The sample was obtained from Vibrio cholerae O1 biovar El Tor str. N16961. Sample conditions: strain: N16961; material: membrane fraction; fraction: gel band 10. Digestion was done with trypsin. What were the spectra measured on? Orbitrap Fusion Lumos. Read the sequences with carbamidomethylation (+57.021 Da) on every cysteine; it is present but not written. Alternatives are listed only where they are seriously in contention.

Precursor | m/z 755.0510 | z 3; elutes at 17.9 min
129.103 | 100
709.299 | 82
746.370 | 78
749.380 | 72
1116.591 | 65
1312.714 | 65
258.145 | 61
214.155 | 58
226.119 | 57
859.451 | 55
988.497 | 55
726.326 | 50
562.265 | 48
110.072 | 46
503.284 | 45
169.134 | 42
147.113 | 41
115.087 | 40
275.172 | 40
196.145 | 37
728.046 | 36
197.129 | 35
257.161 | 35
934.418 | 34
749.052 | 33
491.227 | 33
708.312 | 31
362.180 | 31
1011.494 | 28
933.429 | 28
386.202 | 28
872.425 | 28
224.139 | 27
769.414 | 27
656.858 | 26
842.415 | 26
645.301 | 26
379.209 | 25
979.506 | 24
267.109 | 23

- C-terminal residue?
  K = lysine.

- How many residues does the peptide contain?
  The peptide is 20 residues long.

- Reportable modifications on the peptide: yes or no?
  The answer is yes: oxidation on M6.

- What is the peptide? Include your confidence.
  1) QIHEAM[Oxidation]PQPVKELGADVEQK - 0.99

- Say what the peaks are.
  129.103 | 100 y1-H2O
709.299 | 82 b6-NH3
746.370 | 78 y7
749.380 | 72 precursor-NH3³⁺
1116.591 | 65 y10
1312.714 | 65 y12
258.145 | 61 y2-NH3
214.155 | 58 a2
226.119 | 57 internal-PQ
859.451 | 55 y8
988.497 | 55 y9
726.326 | 50 b6
562.265 | 48 b5-NH3
110.072 | 46 Imm-H
503.284 | 45 y4
169.134 | 42 internal-PV-CO
147.113 | 41 y1
115.087 | 40 n/a
275.172 | 40 y2
196.145 | 37 n/a
728.046 | 36 n/a
197.129 | 35 internal-PV
257.161 | 35 y2-H2O
934.418 | 34 b8-NH3
749.052 | 33 precursor-H2O³⁺
491.227 | 33 b4-NH3
708.312 | 31 b6-H2O
362.180 | 31 b3-NH3
1011.494 | 28 y18²⁺
933.429 | 28 b8-H2O
386.202 | 28 y3-H2O
872.425 | 28 b16-NH3²⁺
224.139 | 27 b2-H2O
769.414 | 27 y14²⁺
656.858 | 26 y12²⁺
842.415 | 26 n/a
645.301 | 26 n/a
379.209 | 25 b3
979.506 | 24 y18-CH4SO²⁺
267.109 | 23 internal-HE

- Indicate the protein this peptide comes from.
  Ubiquinone biosynthesis accessory factor UbiK (ubiK, Q9KVI3), residues 13 to 32.

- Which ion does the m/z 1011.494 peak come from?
  m/z 1011.494: y18²⁺, the last 18 residues (HEAMPQPVKELGADVEQK), charge 2+.

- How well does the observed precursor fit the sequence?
  Error -0.1 ppm vs. calculated m/z 755.0511.

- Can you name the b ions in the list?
  b3 and b6.